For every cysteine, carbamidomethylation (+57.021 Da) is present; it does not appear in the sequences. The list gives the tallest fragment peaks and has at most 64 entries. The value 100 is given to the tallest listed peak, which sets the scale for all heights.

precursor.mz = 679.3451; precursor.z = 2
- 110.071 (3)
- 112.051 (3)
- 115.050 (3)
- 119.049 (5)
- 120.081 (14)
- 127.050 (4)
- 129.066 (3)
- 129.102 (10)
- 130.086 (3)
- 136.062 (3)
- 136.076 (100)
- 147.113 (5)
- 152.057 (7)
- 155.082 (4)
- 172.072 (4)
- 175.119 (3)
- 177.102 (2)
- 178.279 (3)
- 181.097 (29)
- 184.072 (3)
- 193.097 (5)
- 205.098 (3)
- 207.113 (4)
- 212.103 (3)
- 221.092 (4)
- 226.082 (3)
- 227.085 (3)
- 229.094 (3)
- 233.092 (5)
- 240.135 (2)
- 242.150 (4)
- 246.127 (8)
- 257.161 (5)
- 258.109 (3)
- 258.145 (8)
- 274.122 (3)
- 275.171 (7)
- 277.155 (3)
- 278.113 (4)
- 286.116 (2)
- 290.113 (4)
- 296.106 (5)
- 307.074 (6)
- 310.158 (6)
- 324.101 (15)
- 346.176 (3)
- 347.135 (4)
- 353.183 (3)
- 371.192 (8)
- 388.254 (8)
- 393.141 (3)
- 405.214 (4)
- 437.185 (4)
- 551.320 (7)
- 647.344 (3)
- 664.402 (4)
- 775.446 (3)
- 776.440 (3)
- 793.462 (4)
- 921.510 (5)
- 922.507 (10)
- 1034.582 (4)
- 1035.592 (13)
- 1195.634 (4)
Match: YCLEQLYLQK, probability 99%
Modified residues: only the fixed ones
Calculated mass: 1356.6748 Da
Error: +0.6 ppm
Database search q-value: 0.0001
Protein: URB2 ribosome biogenesis 2 homolog (S. cerevisiae) (Urb2, E9Q7L1)
Residues: 672-681
Species: Mus musculus
Observed mass: 1356.676 Da
Order not shown by the fragments: Y1-C2, E4-Q5
Peak labels:
129.10  y1-H2O
130.09  y1-NH3
136.08  Y immonium
147.11  y1
242.15  QL internal
246.13  CL-CO internal
257.16  y2-H2O
258.11  EQ internal
258.15  y2-NH3
274.12  CL internal
275.17  y2
277.16  LY internal
296.11  a2
324.10  b2
353.18  LEQ-H2O internal
371.19  LEQ internal
388.25  y3
405.21  QLY internal
437.19  b3
551.32  y4
664.40  y5
921.51  y7
1034.58  y8

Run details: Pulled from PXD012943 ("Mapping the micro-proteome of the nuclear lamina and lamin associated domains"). Sample source (organism): Mus musculus. Digestion protease: trypsin. The measurements used LTQ Orbitrap as the mass spectrometer and HCD for fragmentation.